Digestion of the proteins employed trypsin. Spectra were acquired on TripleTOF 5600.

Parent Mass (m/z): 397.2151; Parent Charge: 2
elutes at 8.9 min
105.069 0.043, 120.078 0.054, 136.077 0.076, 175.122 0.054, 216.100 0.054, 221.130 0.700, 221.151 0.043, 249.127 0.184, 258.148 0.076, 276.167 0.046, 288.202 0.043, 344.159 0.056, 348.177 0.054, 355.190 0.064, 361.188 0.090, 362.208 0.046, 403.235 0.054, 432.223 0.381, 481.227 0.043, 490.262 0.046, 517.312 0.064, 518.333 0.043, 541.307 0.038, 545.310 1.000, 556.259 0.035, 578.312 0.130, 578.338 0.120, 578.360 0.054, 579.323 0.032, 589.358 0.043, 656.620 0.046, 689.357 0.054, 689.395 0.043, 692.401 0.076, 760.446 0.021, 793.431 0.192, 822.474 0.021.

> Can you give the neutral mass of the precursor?
Using (m/z − 1.00728) × 2, the mass is 792.416 Da.

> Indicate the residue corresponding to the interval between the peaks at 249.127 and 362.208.
The two peaks differ by 113.081; this matches leucine or isoleucine (L/I), residue mass 113.084.

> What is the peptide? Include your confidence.
TFLAGER
Est. probability: 98%
Alternative assignments: none in contention

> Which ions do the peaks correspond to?
175.122  y_1
361.188  y_3
432.223  y_4
545.310  y_5
249.127  b_2
362.208  b_3
490.262  b_5
344.159  y_3-NH3
221.130  a_2
793.431  parent
120.078  F immonium

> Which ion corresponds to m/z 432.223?
The signal at m/z 432.223 corresponds to y_4, namely the last 4 residues (AGER), charge 1+.

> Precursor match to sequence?
That is an error of +3.3 ppm, since the calculated m/z is 397.2138.